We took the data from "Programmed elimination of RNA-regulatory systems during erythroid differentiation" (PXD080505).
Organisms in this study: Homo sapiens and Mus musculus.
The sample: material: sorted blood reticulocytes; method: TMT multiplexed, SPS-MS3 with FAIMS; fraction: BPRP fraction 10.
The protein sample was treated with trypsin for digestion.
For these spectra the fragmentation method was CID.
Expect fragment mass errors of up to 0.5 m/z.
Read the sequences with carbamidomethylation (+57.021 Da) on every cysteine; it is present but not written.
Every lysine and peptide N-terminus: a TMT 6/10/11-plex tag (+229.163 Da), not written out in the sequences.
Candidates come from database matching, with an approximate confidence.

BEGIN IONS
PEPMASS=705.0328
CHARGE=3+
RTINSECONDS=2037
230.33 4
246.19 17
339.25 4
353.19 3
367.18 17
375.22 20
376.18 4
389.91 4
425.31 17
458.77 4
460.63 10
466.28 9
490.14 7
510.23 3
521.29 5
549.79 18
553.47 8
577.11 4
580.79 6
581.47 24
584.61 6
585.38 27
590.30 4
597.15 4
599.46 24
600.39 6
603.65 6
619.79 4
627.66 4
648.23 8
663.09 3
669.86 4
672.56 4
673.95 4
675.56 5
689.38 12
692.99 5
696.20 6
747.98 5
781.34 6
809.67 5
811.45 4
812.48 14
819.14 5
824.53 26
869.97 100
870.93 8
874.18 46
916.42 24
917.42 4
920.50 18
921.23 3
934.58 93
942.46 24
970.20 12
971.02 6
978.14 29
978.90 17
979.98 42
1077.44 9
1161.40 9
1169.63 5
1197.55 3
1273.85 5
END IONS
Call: none found
Measured neutral mass: 2112.077 Da